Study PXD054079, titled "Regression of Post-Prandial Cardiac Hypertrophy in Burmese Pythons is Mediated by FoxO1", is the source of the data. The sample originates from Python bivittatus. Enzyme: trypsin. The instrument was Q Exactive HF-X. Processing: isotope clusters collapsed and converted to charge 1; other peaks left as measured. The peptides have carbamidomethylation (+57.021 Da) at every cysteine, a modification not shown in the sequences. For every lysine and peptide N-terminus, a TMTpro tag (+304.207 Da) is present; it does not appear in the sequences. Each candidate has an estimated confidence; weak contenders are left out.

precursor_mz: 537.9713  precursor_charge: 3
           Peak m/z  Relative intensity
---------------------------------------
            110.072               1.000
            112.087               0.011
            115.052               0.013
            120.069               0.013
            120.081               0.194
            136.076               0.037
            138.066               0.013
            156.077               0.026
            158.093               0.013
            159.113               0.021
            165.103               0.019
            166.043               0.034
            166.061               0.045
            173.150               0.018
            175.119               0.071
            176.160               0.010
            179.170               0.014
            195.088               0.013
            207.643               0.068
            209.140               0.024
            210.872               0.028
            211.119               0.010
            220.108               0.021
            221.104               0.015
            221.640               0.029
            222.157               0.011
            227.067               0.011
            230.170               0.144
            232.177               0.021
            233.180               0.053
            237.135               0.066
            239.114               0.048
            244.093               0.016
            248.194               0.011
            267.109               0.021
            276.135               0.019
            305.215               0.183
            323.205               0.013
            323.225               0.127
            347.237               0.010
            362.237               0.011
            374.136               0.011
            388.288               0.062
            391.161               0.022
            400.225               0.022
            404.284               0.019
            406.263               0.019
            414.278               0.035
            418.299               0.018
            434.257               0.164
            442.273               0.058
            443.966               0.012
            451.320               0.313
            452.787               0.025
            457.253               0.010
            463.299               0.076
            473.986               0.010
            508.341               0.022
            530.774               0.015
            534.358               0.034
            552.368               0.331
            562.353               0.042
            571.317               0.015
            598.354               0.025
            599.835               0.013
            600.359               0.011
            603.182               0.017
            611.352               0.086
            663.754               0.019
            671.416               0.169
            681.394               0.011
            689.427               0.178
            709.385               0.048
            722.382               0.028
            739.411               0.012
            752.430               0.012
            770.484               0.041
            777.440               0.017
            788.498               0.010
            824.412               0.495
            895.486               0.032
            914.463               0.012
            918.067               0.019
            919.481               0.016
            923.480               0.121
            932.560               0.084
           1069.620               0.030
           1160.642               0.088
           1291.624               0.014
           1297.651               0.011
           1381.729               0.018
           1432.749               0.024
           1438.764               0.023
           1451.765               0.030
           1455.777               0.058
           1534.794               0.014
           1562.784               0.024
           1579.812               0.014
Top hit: EFQDVHTK
Conf.: confident
Mods: only the fixed ones
Elemental formula: C60[13C]14H116N14[15N]4O21
Precursor mass error: +0.4 ppm
Bonds covered: 6 of 7
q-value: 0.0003
Source protein: Caveolin (LOC103067393, A0A9F2R0C3)
Location: 9-16
Species: Python bivittatus
Observed mass: 1610.892 Da
Matched peaks:
110.072: immonium H
824.412: b4
552.368: y2
451.320: y1
120.081: immonium F
305.215: intact tag
689.427: y3
671.416: y3-H2O
434.257: b1
923.480: b5
1160.642: y7-H2O
237.135: VH internal
239.114: HT internal
709.385: b3
770.484: y4-H2O
534.358: y2-H2O
895.486: a5
209.140: VH-CO internal
391.161: FQD internal
406.263: a1
276.135: FQ internal
244.093: QD internal
221.104: HT-H2O internal
530.774: b6(2+)
681.394: a3
788.498: y4
211.119: HT-CO internal